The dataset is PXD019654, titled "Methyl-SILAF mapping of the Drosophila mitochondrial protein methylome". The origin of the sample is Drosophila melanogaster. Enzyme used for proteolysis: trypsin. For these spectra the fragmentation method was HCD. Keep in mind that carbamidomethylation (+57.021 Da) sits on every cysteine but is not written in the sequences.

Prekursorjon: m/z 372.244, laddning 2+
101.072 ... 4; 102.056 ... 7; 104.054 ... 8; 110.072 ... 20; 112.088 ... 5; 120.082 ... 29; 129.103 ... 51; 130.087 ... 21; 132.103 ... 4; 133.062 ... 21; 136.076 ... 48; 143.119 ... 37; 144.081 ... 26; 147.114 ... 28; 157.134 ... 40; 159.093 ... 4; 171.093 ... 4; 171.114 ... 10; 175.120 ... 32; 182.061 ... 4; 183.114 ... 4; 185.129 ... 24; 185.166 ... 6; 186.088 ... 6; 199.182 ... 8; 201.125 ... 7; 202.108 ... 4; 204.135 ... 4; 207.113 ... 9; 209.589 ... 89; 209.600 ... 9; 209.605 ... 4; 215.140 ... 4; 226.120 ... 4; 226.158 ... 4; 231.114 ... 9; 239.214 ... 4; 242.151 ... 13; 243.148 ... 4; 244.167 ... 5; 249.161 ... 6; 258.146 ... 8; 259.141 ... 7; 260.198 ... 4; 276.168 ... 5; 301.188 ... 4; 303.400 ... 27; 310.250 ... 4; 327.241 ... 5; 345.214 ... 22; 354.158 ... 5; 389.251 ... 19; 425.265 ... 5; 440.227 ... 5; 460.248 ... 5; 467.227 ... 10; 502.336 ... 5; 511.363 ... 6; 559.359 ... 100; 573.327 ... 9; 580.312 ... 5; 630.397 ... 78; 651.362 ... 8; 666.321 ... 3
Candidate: LAGLLTR
Confidence in the match: secure, 99%
PTMs: none | Elemental formula: C33H62N10O9 | Monoisotopic mass: 742.4701 Da | Backbone bonds with an ion: 6 of 6 | Observed mass: 742.473 Da | Stretches of unproven order: none
Peak labels: 559.36: y5, 630.40: y6, 157.13: a2, 175.12: y1, 185.13: b2, 389.25: y3, 242.15: b3, 259.14: y2-NH3, 112.09: imm. R-NH3, 276.17: y2, 502.34: y4